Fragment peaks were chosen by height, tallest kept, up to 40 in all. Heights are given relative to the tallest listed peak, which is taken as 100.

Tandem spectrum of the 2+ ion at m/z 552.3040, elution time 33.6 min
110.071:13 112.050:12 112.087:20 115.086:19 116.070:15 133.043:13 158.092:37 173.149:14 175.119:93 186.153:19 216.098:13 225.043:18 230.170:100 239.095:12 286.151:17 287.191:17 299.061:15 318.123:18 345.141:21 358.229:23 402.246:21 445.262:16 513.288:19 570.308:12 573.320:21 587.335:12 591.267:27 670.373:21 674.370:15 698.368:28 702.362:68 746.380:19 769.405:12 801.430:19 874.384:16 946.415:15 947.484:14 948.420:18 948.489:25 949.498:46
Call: (tmt)-QSQEVAGR
Probability correct: 99%
Could also be: nothing close
Monoisotopic mass: 1102.5934 Da; Backbone bonds with an ion: 6 of 7; From protein: Cingulin (CGN, Q9P2M7); Organism: Homo sapiens; Neutral mass: 1102.593 Da; Residues the ladder does not order: A6-G7
Ion assignments: 230.170 intact tag | 175.119 y1 | 702.362 b4 | 158.092 y1-NH3 | 358.229 b1 | 402.246 y4 | 345.141 SQE internal | 573.320 b3 | 112.087 imm R-NH3 | 801.430 b5 | 746.380 y7 | 286.151 y3-NH3 | 445.262 b2 | 674.370 a4

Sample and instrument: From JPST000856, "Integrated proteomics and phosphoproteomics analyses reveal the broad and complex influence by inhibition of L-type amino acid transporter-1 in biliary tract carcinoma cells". The sample analysed here came from Homo sapiens. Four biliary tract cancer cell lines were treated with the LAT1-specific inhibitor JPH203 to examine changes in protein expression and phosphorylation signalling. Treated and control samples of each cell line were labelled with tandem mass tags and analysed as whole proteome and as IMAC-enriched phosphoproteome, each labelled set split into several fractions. Recorded for this sample: strain: HuCCT1; material: biliary tract cancer cells; extract: whole proteome. Digest: trypsin. Measured on Q Exactive.